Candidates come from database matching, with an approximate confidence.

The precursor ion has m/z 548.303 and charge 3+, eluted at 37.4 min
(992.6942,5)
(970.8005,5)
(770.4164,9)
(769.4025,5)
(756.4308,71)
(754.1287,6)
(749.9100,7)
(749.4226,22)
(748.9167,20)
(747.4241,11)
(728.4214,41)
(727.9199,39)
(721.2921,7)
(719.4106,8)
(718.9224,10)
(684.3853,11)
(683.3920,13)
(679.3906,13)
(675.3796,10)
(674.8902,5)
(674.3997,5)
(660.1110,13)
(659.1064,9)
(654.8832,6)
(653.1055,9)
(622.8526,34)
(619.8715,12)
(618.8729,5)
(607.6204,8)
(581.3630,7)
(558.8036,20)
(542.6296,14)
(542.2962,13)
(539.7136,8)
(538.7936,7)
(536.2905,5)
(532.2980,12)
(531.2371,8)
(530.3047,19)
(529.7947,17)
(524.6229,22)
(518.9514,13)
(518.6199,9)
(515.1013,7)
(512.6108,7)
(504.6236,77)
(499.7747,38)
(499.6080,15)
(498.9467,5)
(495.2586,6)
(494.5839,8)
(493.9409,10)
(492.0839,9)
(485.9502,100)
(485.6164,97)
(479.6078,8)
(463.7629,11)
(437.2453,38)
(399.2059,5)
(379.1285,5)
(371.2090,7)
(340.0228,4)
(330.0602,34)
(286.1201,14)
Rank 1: MGPLKKDRIAKEEGA [99%]
Mods: none; Theoretical neutral mass: 1641.8872 Da; Bonds covered: 10 of 14; Protein: Large ribosomal subunit protein uL3 (RPL3, P39023); Observed mass: 1641.887 Da
Peak identities: 485.9502 is y13+++ M+1; 485.6164 is y13+++; 504.6236 is y14+++; 756.4308 is y14++; 728.4214 is y13++ M+1; 727.9199 is y13++; 437.2453 is y8++; 622.8526 is y11++; 749.4226 is b13++ M+1; 558.8036 is y10++; 748.9167 is b13++; 542.6296 is precursor-NH3+++; 286.1201 is b3+; 679.3906 is y12++; 542.2962 is precursor-H2O+++; 619.8715 is b11++; 684.3853 is b12++; 463.7629 is b8++; 747.4241 is y14-H2O++; 718.9224 is y13-H2O++; 675.3796 is b12-H2O++; 770.4164 is b7+; 719.4106 is y13-NH3++; 371.2090 is a4+; 399.2059 is b4+

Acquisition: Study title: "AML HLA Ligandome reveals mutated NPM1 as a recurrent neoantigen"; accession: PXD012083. Organism of origin: Homo sapiens. Experimental condition: material: peripheral blood mononuclear cells; clinical group: acute myeloid leukemia; extract: HLA-bound peptides (immunoprecipitation). The workflow contained no protease digestion step. Peptide fragmentation: CID.